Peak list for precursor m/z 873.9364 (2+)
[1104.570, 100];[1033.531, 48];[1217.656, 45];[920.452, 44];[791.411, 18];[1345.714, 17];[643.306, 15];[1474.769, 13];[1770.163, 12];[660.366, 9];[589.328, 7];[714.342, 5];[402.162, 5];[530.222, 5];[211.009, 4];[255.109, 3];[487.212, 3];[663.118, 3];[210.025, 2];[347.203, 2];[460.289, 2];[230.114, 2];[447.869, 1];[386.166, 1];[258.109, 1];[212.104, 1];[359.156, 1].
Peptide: (carb)-TQEQLALEMAELTAR 0.85; alternatively something else 0.15
Molecular formula: C72H123N21O27S
Theoretical neutral mass: 1745.8618 Da
Mass error: -2.0 ppm
Bonds covered: 11 of 14
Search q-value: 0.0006
Protein: Moesin (MSN, P26038)
Protein's organism: Homo sapiens
Precursor neutral mass: 1745.858 Da
Matched peaks:
[1104.570, 100] y10;[1033.531, 48] y9;[1217.656, 45] y11;[920.452, 44] y8;[791.411, 18] y7;[1345.714, 17] y12;[643.306, 15] b5;[1474.769, 13] y13;[1770.163, 12] unknown;[660.366, 9] y6;[589.328, 7] y5;[714.342, 5] b6;[402.162, 5] b3;[530.222, 5] b4;[211.009, 4] unknown;[255.109, 3] b2-H2O;[487.212, 3] unknown;[663.118, 3] unknown;[210.025, 2] unknown;[347.203, 2] y3;[460.289, 2] y4;[230.114, 2] int QE-CO;[447.869, 1] unknown;[386.166, 1] int QEQ;[258.109, 1] int QE;[212.104, 1] unknown;[359.156, 1] unknown.

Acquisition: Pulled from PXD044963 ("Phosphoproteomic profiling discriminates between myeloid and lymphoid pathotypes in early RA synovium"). The sample material stems from Homo sapiens. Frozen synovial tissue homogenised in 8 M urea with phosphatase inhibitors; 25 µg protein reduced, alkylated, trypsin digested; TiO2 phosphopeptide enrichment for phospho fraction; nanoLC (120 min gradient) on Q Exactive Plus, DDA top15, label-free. Sample conditions: material: synovial tissue biopsy; clinical group: rheumatoid arthritis, lymphoid pathotype; treatment: none (treatment-naive); extract: total proteome. Proteolysis: trypsin.